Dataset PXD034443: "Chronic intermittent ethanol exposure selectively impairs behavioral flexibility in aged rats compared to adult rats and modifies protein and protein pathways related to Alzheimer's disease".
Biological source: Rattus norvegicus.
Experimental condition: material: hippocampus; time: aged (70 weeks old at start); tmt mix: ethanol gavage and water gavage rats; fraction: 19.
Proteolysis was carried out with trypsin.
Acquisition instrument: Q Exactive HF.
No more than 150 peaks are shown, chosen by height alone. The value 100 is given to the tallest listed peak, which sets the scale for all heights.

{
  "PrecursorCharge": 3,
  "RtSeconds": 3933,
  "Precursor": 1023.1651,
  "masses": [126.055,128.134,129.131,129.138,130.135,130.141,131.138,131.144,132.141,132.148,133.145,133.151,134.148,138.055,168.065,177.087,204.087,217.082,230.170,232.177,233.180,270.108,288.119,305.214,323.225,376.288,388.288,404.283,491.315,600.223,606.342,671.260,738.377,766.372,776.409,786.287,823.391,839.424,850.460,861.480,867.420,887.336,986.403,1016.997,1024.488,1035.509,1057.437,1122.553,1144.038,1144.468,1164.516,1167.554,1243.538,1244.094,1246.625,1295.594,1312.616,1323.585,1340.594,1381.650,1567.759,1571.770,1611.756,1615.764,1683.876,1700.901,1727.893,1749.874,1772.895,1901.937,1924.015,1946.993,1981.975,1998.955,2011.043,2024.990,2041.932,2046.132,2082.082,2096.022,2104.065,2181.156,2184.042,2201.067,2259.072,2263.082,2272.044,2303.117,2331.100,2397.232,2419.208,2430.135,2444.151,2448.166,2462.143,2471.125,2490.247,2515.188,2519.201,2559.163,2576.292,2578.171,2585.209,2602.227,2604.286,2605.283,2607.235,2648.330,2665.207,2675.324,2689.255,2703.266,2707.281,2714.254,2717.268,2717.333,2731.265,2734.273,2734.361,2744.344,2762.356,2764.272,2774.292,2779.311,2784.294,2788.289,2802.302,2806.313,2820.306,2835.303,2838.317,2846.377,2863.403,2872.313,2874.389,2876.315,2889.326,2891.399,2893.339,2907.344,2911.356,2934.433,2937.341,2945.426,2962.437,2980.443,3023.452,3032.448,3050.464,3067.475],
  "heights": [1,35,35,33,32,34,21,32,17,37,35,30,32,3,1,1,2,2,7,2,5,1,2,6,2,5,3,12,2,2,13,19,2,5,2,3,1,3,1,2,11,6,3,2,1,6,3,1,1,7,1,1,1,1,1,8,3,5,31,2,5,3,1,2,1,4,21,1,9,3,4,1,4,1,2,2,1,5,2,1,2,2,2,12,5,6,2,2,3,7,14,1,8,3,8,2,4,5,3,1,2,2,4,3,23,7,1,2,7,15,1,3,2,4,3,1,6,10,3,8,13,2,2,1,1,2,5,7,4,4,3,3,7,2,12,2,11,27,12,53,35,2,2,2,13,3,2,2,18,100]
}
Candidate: (tmtpro)-VSDC(cam)TPAMEK(tmtpro)PVSAVTDANASEAS and a sodium ion in place of a proton (+21.982 Da), position not fixed by the fragments (90%)
Taxon: Rattus norvegicus | Observed mass: 3066.473 Da
Annotation:
128.13,reporter ion
129.13,reporter ion
129.14,reporter ion
130.14,reporter ion
130.14,reporter ion
131.14,reporter ion
131.14,reporter ion
132.14,reporter ion
132.15,reporter ion
133.15,reporter ion
133.15,reporter ion
134.15,reporter ion
177.09,y2
217.08,internal SE
288.12,y3-H2O
305.21,intact tag
376.29,a1
404.28,b1
491.32,b2
606.34,b3
738.38,a4
766.37,b4
786.29,y8
839.42,a5
861.48,internal PAMEK(tmtpro)
867.42,b5
887.34,y9
986.40,y10
1017.00,y17^2
1035.51,b7
1057.44,y11
1144.47,y12
1243.54,y13
1295.59,b9
1340.59,y14
1727.89,b10
1772.90,y15
1901.94,y16
1924.02,b12
2011.04,b13
2082.08,b14
2181.16,b15
2184.04,y19-NH3
2201.07,y19
2419.21,b17
2444.15,y21-H2O
2462.14,y21
2490.25,b18
2559.16,y22-H2O
2576.29,a19
2604.29,b19
2605.28,b19 isotope
2675.32,b20
2734.36,a21
2744.34,b21-H2O
2762.36,b21
2863.40,a22
2874.39,b22-NH3
2891.40,b22
2934.43,a23
2945.43,b23-NH3
2962.44,b23
3067.48,precursor